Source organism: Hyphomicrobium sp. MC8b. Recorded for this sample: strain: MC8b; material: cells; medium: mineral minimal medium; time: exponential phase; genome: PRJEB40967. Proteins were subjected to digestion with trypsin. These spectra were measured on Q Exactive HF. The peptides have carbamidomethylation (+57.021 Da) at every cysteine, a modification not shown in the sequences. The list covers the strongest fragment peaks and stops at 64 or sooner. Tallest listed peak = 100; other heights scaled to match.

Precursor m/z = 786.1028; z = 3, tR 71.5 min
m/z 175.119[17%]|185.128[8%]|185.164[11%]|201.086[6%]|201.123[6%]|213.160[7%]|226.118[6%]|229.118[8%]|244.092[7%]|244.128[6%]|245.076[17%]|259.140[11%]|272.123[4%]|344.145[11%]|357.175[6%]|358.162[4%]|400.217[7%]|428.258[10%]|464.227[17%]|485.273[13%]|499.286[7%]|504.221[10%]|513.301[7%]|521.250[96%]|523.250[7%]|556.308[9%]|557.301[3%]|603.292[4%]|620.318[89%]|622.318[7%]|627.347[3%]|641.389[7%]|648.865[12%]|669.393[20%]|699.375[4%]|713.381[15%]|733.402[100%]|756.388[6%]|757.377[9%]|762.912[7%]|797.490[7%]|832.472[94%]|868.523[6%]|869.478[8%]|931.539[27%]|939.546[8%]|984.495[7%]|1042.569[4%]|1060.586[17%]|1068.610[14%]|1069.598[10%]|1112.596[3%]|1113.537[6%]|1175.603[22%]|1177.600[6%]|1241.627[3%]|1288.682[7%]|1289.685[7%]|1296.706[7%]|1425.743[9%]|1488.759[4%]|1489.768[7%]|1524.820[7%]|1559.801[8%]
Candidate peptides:
* ALKDAGLKAAEIDEVVLVGGMTR | near certain, 99%
Calculated mass: 2355.2832 Da
Bond coverage: 18 of 22
Protein: Chaperone protein DnaK (dnaK, A0A1I7NT71)
Stretches of unproven order: A1-L2, K3-D4, G20-T22
Interpreted peaks:
mz,ion
175.119,y1
185.128,b2
185.164,int(VL-CO)
201.086,int(AE)
201.123,int(ID-CO)
213.160,int(VL)
229.118,int(ID)
244.092,int(DAG)
244.128,int(KD)
245.076,int(DE)
259.140,y2-NH3
272.123,int(AAE)
344.145,int(DEV)
357.175,int(DAGL)
358.162,int(EID)
400.217,int(KAAE)
428.258,b4
464.227,y4
499.286,b5
504.221,y5-NH3
521.250,y5
556.308,b6
603.292,y6-NH3
620.318,y6
648.865,b13 2+
669.393,b7
713.381,b14 2+
733.402,y7
762.912,b15 2+
797.490,b8
832.472,y8
868.523,b9
931.539,y9
939.546,b10
1042.569,y10-H2O
1060.586,y10
1068.610,b11
1175.603,y11
1288.682,y12
1289.685,y12 isotope
1296.706,b13
1425.743,b14
1488.759,y14
1524.820,b15
1559.801,y15